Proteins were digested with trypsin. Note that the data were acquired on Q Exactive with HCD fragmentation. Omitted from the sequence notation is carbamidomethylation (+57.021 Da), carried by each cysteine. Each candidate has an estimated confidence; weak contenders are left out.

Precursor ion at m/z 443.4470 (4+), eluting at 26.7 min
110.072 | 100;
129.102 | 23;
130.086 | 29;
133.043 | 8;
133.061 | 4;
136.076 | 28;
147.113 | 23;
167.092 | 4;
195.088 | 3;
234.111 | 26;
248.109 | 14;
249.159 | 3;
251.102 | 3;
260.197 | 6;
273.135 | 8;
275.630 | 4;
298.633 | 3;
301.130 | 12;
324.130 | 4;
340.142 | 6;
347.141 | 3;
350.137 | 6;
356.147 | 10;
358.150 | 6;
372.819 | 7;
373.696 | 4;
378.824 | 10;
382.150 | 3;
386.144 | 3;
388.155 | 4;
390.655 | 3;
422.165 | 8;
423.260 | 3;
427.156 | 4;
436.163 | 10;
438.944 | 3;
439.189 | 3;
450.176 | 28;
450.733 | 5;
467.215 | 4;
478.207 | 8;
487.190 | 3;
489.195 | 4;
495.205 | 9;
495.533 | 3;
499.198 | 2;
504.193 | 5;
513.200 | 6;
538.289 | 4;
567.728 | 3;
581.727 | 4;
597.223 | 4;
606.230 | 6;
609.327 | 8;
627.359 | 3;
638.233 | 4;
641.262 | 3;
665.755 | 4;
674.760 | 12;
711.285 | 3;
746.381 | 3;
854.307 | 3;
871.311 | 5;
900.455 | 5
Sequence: HYGHTDCPGHADYIK
Chance of being right: 99%
Monoisotopic mass: 1769.7580 Da; Precursor error: +0.5 ppm; Bonds covered: 12 of 14; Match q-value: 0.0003
Labelled peaks:
110.07: H immonium
129.10: y1-H2O
130.09: y1-NH3
133.04: C(cam) immonium
136.08: Y immonium
147.11: y1
167.09: int(GH-CO)
195.09: int(GH)
248.11: b4++
260.20: y2
273.14: a2
298.63: b5++
301.13: b2
324.13: int(HAD)
340.14: b3-H2O
347.14: b6-H2O++
350.14: int(ADY)
356.15: b6++
358.15: b3
373.70: y6++
388.16: b10+++
423.26: y3
427.16: b7-H2O++
436.16: b7++
438.94: precursor-H2O++++
439.19: precursor-NH3++++
450.18: b12+++
450.73: y8++
467.22: a4
478.21: int(PGHAD)
495.21: b4
504.19: b9-H2O++
513.20: b9++
538.29: y4
581.73: b10++
609.33: y5
665.76: b12-H2O++
674.76: b12++
711.29: b6
746.38: y6
871.31: b7
900.46: y8